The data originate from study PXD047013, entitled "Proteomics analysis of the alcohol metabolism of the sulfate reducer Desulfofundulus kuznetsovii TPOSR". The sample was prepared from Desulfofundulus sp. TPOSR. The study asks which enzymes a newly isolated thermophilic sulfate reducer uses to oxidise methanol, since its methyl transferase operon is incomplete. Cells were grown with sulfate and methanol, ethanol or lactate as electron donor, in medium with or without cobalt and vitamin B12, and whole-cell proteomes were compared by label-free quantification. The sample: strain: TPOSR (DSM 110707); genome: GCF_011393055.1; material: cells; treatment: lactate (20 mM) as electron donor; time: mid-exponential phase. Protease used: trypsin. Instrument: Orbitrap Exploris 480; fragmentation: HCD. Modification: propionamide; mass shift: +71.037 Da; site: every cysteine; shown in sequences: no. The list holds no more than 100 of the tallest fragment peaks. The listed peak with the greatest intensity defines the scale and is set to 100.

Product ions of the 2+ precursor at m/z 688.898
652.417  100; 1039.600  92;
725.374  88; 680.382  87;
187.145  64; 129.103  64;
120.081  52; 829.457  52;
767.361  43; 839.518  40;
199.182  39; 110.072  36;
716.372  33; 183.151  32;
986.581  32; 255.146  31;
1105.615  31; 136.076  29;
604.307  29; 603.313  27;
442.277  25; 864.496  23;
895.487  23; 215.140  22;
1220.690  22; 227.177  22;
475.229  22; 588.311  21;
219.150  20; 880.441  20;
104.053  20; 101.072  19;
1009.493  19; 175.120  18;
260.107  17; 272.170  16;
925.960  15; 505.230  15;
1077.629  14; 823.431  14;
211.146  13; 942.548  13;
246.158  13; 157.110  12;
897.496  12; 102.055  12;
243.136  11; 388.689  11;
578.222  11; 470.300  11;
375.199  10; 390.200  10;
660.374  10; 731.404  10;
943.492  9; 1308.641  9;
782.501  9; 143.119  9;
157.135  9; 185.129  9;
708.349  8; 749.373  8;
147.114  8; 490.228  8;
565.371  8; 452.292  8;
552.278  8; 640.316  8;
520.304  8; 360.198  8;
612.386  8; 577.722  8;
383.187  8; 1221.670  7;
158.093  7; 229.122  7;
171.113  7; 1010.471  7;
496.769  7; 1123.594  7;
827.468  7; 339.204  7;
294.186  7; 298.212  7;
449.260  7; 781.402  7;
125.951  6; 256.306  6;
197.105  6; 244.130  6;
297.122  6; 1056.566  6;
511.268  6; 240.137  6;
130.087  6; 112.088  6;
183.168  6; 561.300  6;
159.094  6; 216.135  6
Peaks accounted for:
652.417 y6
725.374 b6
680.382 parent-17^2
255.146 y2-17
1105.615 b10
864.496 y8
895.487 b8
1220.690 y11
175.120 y1
272.170 y2
1077.629 a10
157.110 y1-18
708.349 b6-17
383.187 b3-17
158.093 y1-17
496.769 b9^2
197.105 b2-17
112.088 imm. R-17
159.094 imm. W
First choice: RGWLPDGLPLPR
Probability correct: 0.99
Other contenders: none close
Share of listed intensity explained: 27%
Cleavages seen: 7 of 11
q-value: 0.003
Protein match: ABC transporter ATP-binding protein (SAMN02745219_01112, A0A1M6E5T2)
Residues: 255-266
Neutral mass: 1375.781 Da
Residues the ladder does not order: G2-L4, P5-D6, G7-L8